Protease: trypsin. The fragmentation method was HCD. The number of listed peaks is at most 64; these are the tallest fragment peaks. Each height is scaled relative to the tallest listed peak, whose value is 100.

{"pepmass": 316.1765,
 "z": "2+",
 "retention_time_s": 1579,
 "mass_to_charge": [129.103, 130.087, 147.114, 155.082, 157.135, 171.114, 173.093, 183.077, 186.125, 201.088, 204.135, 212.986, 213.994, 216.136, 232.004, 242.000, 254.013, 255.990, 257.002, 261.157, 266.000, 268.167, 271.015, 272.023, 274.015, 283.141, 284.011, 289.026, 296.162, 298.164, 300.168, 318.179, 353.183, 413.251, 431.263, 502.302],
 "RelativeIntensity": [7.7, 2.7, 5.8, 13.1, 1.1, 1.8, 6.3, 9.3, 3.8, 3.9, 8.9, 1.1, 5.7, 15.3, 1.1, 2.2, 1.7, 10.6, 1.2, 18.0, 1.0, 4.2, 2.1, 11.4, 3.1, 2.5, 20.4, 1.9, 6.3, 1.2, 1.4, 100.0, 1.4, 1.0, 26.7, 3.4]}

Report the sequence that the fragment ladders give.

At charge 2+, a precursor m/z of 316.1765 gives a neutral mass of 630.338 Da.

y ladder (C-terminus first), start = water + proton (19.018):
y1 147.114: +128.096 = K
y2 204.135: +57.021 = G
y3 261.157: +57.022 = G
y4 318.179: +57.022 = G
y5 431.263: +113.084 = L/I
y6 502.302: +71.039 = A
Spacing between the final y ion and MH+: 129.04 = E

Peptide match EALGGGK; calc. mass 630.334 Da. Telling L from I takes more than these masses.

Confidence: 99%
Ions assigned:
* 318.18 = y4+
* 431.26 = y5+
* 261.16 = y3+
* 216.14 = y5++
* 183.08 = b2-H2O+
* 204.14 = y2+
* 129.10 = y1-H2O+
* 173.09 = a2+
* 296.16 = b3-H2O+
* 147.11 = y1+
* 201.09 = b2+
* 186.13 = y2-H2O+
* 502.30 = y6+
* 130.09 = y1-NH3+
* 171.11 = int LG
* 300.17 = y4-H2O+
* 353.18 = b4-H2O+